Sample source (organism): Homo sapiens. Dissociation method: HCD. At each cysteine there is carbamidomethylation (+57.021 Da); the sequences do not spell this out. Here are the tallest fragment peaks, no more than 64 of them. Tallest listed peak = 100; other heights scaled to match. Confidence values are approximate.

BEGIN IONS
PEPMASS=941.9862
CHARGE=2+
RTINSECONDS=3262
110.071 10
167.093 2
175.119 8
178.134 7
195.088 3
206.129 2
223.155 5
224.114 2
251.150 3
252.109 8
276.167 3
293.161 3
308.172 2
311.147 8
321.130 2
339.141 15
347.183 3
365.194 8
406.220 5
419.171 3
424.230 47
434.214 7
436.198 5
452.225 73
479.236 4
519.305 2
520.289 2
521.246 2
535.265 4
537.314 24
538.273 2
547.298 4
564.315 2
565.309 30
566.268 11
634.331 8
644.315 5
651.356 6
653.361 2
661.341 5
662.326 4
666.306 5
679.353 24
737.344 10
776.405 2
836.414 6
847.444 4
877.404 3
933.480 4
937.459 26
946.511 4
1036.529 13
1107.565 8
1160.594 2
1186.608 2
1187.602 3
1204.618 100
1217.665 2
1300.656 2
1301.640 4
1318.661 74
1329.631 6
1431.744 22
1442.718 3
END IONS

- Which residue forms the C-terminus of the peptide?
  R = arginine.

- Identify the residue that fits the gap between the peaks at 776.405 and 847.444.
  It works out to 71.039, which fits alanine (A) (residue mass 71.037).

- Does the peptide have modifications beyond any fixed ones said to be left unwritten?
  No reportable modification.

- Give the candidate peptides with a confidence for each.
  ISGGHINPAVTVAMVCTR
Certainty: confident

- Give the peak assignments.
  - imm(H), 110.071
- internal GH-CO, 167.093
- y1, 175.119
- internal GH, 195.088
- internal HI-CO, 223.155
- internal HI, 251.150
- internal GGH, 252.109
- y2, 276.167
- internal GHI, 308.172
- internal SGGH, 339.141
- internal HIN, 365.194
- y3-NH3, 419.171
- a5, 424.230
- b5-H2O, 434.214
- y3, 436.198
- b5, 452.225
- y4, 535.265
- a6, 537.314
- b6-H2O, 547.298
- b6, 565.309
- a7, 651.356
- b7-H2O, 661.341
- b7-NH3, 662.326
- y5, 666.306
- b7, 679.353
- y6, 737.344
- b8, 776.405
- y7, 836.414
- b9, 847.444
- p-NH3^2+, 933.480
- y8, 937.459
- b10, 946.511
- y9, 1036.529
- y10, 1107.565
- y11-H2O, 1186.608
- y11-NH3, 1187.602
- y11, 1204.618
- b13, 1217.665
- y12-H2O, 1300.656
- y12-NH3, 1301.640
- y12, 1318.661
- y13, 1431.744

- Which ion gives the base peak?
  The peak at m/z 1204.618 is y11: the last 11 residues (PAVTVAMVCTR), charge 1+.